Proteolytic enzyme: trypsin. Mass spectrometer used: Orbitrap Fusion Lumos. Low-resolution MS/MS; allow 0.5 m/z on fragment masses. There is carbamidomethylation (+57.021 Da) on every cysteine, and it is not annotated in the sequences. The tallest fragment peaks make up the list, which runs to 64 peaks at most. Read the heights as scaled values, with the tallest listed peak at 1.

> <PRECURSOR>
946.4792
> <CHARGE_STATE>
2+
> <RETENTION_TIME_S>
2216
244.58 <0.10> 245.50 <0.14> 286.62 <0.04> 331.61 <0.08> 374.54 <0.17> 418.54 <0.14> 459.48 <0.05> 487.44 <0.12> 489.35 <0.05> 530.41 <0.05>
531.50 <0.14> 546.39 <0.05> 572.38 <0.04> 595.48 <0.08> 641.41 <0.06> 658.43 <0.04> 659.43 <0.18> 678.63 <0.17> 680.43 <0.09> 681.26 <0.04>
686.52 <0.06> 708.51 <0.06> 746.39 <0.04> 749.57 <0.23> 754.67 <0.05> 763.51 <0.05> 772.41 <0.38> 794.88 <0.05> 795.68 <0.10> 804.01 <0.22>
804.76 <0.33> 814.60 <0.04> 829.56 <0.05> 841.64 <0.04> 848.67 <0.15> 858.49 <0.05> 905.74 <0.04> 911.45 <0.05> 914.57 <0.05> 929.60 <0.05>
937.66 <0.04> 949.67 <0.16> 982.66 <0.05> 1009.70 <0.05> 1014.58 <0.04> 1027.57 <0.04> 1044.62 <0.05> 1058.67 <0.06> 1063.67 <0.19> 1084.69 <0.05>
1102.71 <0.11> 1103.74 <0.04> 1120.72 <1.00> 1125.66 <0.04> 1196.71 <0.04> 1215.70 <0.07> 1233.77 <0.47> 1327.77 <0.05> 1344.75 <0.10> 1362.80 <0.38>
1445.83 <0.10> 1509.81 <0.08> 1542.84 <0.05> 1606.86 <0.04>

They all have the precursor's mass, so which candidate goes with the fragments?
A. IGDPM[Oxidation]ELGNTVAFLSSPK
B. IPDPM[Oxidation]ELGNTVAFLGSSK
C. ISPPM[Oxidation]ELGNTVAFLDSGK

IGDPM[Oxidation]ELGNTVAFLSSPK, labeled A.

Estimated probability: 0.99
Peak annotations: y2 244.58, y3 331.61, y4 418.54, b5 530.41, y5 531.50, b6-H2O 641.41, b6 659.43, y6 678.63, y7 749.57, b7-H2O 754.67, b7 772.41, y15++ 804.01, b8 829.56, y8 848.67, prec-H2O++ 937.66, y9 949.67, b10-NH3 1027.57, b10 1044.62, y10 1063.67, y11-H2O 1102.71, y11 1120.72, b11-H2O 1125.66, b12-H2O 1196.71, y12-H2O 1215.70, y12 1233.77, b13-NH3 1344.75, y13 1362.80, y14 1509.81, y15 1606.86